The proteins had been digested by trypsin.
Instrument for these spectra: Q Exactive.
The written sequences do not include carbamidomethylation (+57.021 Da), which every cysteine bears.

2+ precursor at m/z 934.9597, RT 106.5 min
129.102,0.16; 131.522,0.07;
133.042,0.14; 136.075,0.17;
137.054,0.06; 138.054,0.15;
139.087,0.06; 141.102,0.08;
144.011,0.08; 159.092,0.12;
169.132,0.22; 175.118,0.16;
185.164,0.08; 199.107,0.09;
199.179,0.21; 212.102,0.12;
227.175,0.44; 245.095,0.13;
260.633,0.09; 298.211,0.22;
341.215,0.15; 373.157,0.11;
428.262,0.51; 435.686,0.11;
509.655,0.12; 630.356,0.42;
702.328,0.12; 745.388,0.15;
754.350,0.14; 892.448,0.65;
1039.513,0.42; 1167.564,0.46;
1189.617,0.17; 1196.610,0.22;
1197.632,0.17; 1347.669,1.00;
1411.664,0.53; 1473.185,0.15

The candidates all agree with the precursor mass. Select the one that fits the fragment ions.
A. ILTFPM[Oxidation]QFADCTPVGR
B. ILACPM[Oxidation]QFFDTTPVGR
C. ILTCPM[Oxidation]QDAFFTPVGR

B fits best. Tally of matched b and y ions: 3 for A, 11 for B and 3 for C.

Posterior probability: 99%
Explained peaks: 175.118 y1, 428.262 y4, 630.356 y6, 745.388 y7, 892.448 y8, 1039.513 y9, 1167.564 y10, 1411.664 y12, 227.175 b2, 298.211 b3, 702.328 b6, 1347.669 y12-64, 199.179 a2, 199.107 internal-TP, 245.095 internal-PM[Oxidation], 133.042 immonium C(cam)